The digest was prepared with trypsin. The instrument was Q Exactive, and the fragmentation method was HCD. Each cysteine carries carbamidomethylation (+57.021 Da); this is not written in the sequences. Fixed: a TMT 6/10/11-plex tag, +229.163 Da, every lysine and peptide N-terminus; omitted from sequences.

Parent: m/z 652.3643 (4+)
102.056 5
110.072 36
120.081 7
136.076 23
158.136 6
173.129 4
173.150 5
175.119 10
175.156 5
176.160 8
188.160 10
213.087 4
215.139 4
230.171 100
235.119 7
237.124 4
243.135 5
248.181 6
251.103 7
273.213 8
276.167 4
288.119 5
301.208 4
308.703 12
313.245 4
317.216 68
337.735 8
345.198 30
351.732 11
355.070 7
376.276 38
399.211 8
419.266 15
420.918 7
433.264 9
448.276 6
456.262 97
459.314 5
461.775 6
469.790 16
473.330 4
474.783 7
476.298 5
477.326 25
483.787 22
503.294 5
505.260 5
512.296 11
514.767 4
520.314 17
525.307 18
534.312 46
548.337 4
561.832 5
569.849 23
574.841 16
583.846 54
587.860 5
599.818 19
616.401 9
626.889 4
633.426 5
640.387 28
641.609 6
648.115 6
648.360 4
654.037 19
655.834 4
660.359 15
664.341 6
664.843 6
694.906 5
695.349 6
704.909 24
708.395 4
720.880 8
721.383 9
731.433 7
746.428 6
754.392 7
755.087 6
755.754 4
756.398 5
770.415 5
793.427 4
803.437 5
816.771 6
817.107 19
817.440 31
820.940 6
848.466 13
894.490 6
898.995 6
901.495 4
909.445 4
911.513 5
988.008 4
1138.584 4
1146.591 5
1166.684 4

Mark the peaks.
376.276,y1
477.326,y2
633.426,y3
317.216,y3 2+
911.513,y5
456.262,y5 2+
599.818,y8 2+
664.341,y9 2+
720.880,y10 2+
770.415,y11 2+
820.940,y12 2+
345.198,b1
351.732,b2 2+
433.264,b3 2+
483.787,b4 2+
534.312,b5 2+
1166.684,b6
583.846,b6 2+
640.387,b7 2+
704.909,b8 2+
848.466,b11 2+
459.314,y2-H2O
616.401,y3-NH3
308.703,y3-NH3 2+
731.433,y4-NH3
894.490,y5-NH3
505.260,y6-NH3 2+
474.783,b4-H2O 2+
525.307,b5-H2O 2+
574.841,b6-H2O 2+
746.428,b9-H2O 2+
215.139,int(LE-CO)
243.135,int(LE)
288.119,int(TAD)
102.056,immonium E
136.076,immonium Y
230.171,whole tag
664.843,y9 2+ iso1
721.383,y10 2+ iso1

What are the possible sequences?
#1 DKYTTVLETADYDRTK [99%]

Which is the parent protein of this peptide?
Nebulin (Neb, A0A571BF58), residues 5402 to 5417.

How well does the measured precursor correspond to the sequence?
With a calculated m/z of 652.3625, the error comes to +2.8 ppm.